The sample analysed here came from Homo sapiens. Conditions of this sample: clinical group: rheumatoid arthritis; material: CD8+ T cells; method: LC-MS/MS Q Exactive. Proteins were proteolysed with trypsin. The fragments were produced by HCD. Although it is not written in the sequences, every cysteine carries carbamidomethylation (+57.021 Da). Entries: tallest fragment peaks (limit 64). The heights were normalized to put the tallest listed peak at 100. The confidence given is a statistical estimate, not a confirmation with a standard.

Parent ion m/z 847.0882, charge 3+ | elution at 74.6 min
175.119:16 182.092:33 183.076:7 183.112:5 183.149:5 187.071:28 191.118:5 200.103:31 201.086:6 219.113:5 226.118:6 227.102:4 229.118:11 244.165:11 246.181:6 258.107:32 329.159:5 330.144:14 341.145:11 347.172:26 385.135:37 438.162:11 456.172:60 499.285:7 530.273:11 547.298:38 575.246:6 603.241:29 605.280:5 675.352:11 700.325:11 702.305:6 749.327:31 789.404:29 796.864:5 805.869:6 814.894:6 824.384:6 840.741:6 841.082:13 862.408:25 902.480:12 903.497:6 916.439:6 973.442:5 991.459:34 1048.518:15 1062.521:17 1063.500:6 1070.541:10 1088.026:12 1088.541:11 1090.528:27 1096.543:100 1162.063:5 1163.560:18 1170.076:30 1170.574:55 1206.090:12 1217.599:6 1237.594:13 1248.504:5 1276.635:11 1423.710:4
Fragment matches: y1 +R 175.12, y4 +PQF 547.30, y5 +Q 675.35, y6 +N 789.40, y7 +I 902.48, y8 +C 1062.52, y9 +T 1163.56, y10 +L 1276.64, y11 +F 1423.71, y17^2 1096.54, y18^2 +F 1170.08, b2 +QA 200.10, b3 +F 347.17, y4-NH3 530.27, y17-NH3^2 1088.03, b2-H2O 182.09, b2-NH3 183.08, b3-H2O 329.16, b3-NH3 330.14, parent-H2O^3 840.74, parent-NH3^3 841.08, int AF-CO 191.12, int AF 219.11, int QP 226.12, y18^2 M+1 1170.57
Interpretation: QAFPNTNRWFLTCINQPQFR picked at isotope +1
Probability: 90%
Modified residues: only the fixed ones
Theoretical neutral mass: 2537.2386 Da
Source protein: Elongation factor 1-gamma (EEF1G, P26641)
Residues: 182-201